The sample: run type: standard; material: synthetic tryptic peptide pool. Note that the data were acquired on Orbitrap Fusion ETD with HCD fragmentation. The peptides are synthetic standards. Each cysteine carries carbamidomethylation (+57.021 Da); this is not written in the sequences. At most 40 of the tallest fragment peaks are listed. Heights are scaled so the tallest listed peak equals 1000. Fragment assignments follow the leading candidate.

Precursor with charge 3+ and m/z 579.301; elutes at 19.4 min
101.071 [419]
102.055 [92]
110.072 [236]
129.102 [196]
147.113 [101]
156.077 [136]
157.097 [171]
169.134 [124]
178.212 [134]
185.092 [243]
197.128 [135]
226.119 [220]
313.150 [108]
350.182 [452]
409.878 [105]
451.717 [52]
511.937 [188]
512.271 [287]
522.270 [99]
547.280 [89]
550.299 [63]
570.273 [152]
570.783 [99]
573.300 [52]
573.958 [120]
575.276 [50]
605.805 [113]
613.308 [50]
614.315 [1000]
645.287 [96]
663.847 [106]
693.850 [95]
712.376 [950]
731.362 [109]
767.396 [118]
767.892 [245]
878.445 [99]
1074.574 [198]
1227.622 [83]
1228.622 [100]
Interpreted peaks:
- y1, 156.077
- y3, 350.182
- y11, 1227.622
- y11^2, 614.315
- y12^2, 663.847
- y13^2, 712.376
- b2, 185.092
- b3, 313.150
- y11-NH3^2, 605.805
- y14-H2O^2, 767.396
- y14-NH3^2, 767.892
- a2, 157.097
- prec-H2O^3, 573.300
- int(PV-CO), 169.134
- int(PV), 197.128
- int(PQ), 226.119
- immonium Q, 101.071
- immonium H, 110.072
- y11+i, 1228.622
Best hit: SPQPVPSPRPQSQPPH (very likely, 90%)
Molecular formula: C76H118N24O23
Share of listed intensity explained: 67%
Bonds covered: 6 of 15
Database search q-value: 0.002
Precursor neutral mass: 1734.881 Da
Specificity: one end was not made by the enzyme